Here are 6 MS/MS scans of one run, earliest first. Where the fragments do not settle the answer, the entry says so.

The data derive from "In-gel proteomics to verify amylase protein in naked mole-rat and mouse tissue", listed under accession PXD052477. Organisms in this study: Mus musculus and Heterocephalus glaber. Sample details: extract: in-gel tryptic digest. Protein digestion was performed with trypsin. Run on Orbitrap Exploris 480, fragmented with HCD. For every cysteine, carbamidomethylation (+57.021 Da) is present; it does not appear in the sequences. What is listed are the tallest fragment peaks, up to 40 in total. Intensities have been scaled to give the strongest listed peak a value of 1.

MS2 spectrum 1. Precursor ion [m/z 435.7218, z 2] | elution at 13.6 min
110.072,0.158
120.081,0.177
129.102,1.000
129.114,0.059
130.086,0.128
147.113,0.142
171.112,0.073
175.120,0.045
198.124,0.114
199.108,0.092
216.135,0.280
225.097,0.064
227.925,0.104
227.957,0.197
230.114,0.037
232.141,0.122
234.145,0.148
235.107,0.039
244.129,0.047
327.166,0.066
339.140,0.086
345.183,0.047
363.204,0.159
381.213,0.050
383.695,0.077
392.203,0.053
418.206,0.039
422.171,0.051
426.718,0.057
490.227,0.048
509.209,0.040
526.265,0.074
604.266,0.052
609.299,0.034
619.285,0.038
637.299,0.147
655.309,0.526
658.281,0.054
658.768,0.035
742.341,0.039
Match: none found
Measured neutral mass: 869.429 Da

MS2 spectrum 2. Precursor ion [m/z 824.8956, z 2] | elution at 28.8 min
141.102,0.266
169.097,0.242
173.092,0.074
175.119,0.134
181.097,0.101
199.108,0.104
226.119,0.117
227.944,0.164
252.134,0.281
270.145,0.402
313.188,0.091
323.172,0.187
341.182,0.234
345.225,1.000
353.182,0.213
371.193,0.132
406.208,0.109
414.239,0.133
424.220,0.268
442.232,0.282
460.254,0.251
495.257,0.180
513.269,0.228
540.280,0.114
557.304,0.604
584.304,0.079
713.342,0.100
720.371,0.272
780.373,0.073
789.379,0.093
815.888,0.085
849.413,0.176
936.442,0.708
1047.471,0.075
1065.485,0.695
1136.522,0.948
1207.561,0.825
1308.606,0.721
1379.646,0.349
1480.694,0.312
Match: APTATAAESEYPN[Deamidated]GIR, 98%
Elemental formula: C70H109N19O27
Monoisotopic mass: 1647.7740 Da
Precursor mass error: +1.6 ppm
Protein's organism: Heterocephalus glaber
Measured neutral mass: 1647.777 Da
Residues whose order the peaks leave open: G14-I15
Interpreted peaks: 141.102 [a2+]; 169.097 [b2+]; 173.092 [internal-TA]; 175.119 [y1+]; 181.097 [internal-PT-H2O]; 199.108 [internal-PT]; 252.134 [b3-H2O+]; 270.145 [b3+]; 313.188 [a4+]; 323.172 [b4-H2O+]; 341.182 [b4+]; 345.225 [y3+]; 371.193 [internal-PTAT]; 414.239 [a5+]; 424.220 [b5-H2O+]; 442.232 [b5+]; 460.254 [y4+]; 495.257 [b6-H2O+]; 513.269 [b6+]; 540.280 [y5-NH3+]; 557.304 [y5+]; 584.304 [b7+]; 713.342 [b8+]; 720.371 [y6+]; 780.373 [y15-H2O++]; 789.379 [y15++]; 815.888 [prec-H2O++]; 849.413 [y7+]; 936.442 [y8+]; 1047.471 [y9-H2O+]; 1065.485 [y9+]; 1136.522 [y10+]; 1207.561 [y11+]; 1308.606 [y12+]; 1379.646 [y13+]; 1480.694 [y14+]

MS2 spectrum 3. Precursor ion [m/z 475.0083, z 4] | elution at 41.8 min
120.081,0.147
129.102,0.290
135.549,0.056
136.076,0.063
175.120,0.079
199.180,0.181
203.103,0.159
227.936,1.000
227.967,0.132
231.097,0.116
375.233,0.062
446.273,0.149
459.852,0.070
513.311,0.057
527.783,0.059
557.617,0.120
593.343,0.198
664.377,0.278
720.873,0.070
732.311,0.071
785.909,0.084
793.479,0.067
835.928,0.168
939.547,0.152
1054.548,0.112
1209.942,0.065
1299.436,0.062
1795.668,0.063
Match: IITEEEKN[Deamidated]FKAFASLR, 95%
Elemental formula: C86H137N21O27
Monoisotopic mass: 1895.9993 Da
Precursor mass error: +2.5 ppm
Protein's organism: Heterocephalus glaber
Measured neutral mass: 1896.004 Da
Residues whose order the peaks leave open: T3-E4, E5-K7, F9-K10, S14-L15
Interpreted peaks: 120.081 [imm(F)]; 175.120 [y1+]; 199.180 [a2+]; 203.103 [internal-TE-CO]; 231.097 [internal-TE]; 375.233 [y3+]; 446.273 [y4+]; 527.783 [y9++]; 557.617 [y14+++]; 593.343 [y5+]; 664.377 [y6+]; 720.873 [y12++]; 835.928 [y14++]; 939.547 [y8+]; 1054.548 [y9+]

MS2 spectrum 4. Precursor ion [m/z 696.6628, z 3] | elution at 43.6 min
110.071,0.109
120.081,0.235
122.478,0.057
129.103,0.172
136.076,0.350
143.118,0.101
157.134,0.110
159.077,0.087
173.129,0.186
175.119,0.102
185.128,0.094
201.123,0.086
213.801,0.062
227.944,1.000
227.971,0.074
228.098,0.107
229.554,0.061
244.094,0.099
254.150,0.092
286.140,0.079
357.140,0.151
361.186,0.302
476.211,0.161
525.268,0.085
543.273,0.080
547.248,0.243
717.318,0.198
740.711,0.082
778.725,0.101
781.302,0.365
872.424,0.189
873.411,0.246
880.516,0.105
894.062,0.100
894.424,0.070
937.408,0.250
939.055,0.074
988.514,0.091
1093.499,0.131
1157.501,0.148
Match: IASVDAVFQGYGVSM[Oxidation]AN[Deamidated]GER, 90%
Elemental formula: C89H138N24O32S
Monoisotopic mass: 2086.9630 Da
Precursor mass error: +1.7 ppm
Protein's organism: Heterocephalus glaber
Measured neutral mass: 2086.967 Da
Residues whose order the peaks leave open: I1-A2, S3-Q9, G12-V13, S14-M15, G18-E19
Interpreted peaks: 120.081 [imm(F)]; 136.076 [imm(Y)]; 157.134 [a2+]; 175.119 [y1+]; 185.128 [b2+]; 244.094 [internal-AN[Deamidated]G]; 254.150 [b3-H2O+]; 286.140 [internal-VDA]; 361.186 [y3+]; 476.211 [y4+]; 547.248 [y5+]; 717.318 [y7-CH4SO+]; 781.302 [y7+]; 873.411 [y9-CH4SO+]; 937.408 [y9+]; 988.514 [b10+]; 1093.499 [y11-CH4SO+]; 1157.501 [y11+]

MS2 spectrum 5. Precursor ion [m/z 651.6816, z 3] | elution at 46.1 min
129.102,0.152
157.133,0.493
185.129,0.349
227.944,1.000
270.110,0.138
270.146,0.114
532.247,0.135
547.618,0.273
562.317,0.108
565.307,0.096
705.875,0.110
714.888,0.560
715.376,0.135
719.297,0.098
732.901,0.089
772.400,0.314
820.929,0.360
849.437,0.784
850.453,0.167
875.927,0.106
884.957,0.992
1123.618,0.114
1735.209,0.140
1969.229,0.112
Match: ALAGPDQ[Deamidated]GITEILMNRPR, 65%; else ALAGPDQGITEILMN[Deamidated]RPR, 20%
Measured neutral mass: 1952.023 Da
Interpreted peaks, assuming the first: 157.133 [a2+]; 185.129 [b2+]; 270.110 [internal-GPD]; 565.307 [y9++]; 705.875 [y12-H2O++]; 714.888 [y12++]; 772.400 [y13++]; 820.929 [y14++]; 849.437 [y15++]; 884.957 [y16++]

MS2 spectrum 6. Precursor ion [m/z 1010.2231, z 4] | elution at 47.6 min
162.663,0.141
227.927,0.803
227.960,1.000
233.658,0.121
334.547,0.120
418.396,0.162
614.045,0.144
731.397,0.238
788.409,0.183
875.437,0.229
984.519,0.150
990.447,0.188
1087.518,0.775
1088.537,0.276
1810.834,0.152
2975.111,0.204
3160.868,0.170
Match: QADDFKGRPDLYSFTLISDGQSM[Oxidation]TFNPDSGPVW[Dioxidation]AAR, 35%
Measured neutral mass: 4036.863 Da
Interpreted peaks: 731.397 [y6+]; 788.409 [y7+]; 875.437 [y8+]; 990.447 [y9+]; 1087.518 [y10+]